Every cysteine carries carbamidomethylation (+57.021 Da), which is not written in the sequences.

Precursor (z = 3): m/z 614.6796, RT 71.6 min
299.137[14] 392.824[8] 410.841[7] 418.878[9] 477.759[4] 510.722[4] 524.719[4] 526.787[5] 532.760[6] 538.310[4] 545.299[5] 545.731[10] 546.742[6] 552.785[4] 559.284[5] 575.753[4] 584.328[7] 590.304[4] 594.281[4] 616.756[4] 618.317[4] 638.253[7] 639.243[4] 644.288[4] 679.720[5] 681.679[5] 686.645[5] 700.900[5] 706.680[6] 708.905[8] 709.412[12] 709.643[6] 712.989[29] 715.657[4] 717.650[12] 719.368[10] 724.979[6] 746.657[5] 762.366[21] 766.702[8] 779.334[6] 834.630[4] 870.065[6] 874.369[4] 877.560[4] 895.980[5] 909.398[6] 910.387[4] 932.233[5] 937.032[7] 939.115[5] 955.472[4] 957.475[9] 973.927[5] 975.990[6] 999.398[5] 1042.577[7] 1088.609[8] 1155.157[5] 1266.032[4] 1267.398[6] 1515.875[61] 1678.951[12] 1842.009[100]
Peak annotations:
  1088.609 y9
  708.905 y12^2
  1515.875 y13
  1678.951 y14
  299.137 a2
  1842.009 parent
  709.412 y12^2+i
Peptide matches: {"YYVTVKPEQVLDIFK": 0.85}
Precursor mass error: +10.6 ppm; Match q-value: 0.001; Protein match: Uncharacterized protein (CSP5_1262, A0A1N5V800); Residues: 172-186; Protein's organism: Cuniculiplasma divulgatum

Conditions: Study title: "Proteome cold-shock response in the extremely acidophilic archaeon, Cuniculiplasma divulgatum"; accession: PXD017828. The analysed material came from Cuniculiplasma divulgatum. Recorded for this sample: strain: S5 (JCM 30642T); material: cells; medium: modified DSMZ medium 88. The protein sample was treated with trypsin for digestion.